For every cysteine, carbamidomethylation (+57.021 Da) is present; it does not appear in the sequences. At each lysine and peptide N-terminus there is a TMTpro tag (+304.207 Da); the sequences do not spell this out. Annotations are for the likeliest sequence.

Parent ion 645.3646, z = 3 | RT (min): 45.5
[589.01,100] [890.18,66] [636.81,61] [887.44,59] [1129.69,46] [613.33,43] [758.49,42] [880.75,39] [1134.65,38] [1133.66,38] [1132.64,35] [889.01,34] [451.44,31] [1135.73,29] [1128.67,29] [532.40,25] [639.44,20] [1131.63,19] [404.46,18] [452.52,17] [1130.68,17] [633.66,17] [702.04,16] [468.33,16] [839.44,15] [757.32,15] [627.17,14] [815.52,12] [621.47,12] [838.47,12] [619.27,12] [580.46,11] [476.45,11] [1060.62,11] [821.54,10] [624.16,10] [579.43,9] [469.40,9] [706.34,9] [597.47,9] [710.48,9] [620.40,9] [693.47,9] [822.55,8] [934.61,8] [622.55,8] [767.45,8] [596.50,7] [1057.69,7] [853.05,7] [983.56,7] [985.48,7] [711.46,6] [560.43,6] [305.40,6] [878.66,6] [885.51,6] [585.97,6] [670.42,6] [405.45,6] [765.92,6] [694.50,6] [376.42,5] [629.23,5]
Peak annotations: 376.42 -> a1 | 404.46 -> b1 | 405.45 -> b1 M+1 | 476.45 -> y8 2+ | 532.40 -> b2 | 560.43 -> y10 2+ | 589.01 -> y11 2+ | 639.44 -> precursor-H2O 3+ | 702.04 -> y13 2+ | 758.49 -> b4 | 765.92 -> y14 2+ | 815.52 -> b5 | 880.75 -> b14 2+ | 983.56 -> b7
Leading candidate: VQPEGPAPSLPRPER
How sure: 0.99
Formula: C79[13C]7H141N23[15N]2O25; Monoisotopic mass: 1933.0706 Da; Share of listed intensity explained: 26%; Protein match: Cyclic AMP-dependent transcription factor ATF-6 beta (ATF6B, Q99941); Precursor neutral mass: 1933.072 Da

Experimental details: The sample analysed here came from Homo sapiens. Urea lysis, reduction/alkylation, LysC/trypsin digestion, TMTpro 16-plex labelling, high-pH RP fractionation (24 proteome fractions; Fe-NTA then TiO2 phosphoenrichment), nanoLC C18 120 min on Orbitrap Fusion Lumos, SPS-MS3 for proteome, HCD MS2 for phosphoproteome. Experimental condition: material: cultured cells; health: pancreatic ductal adenocarcinoma (KRAS mutant); extract: total peptides (global proteome); multiplexed conditions: SCH772984 1 uM vs vehicle (DMSO), 1 h and 24 h; fraction: 15. The protease here was trypsin. Acquisition details: instrument Orbitrap Fusion Lumos, fragmentation CID. Fragment tolerance: 0.5 m/z.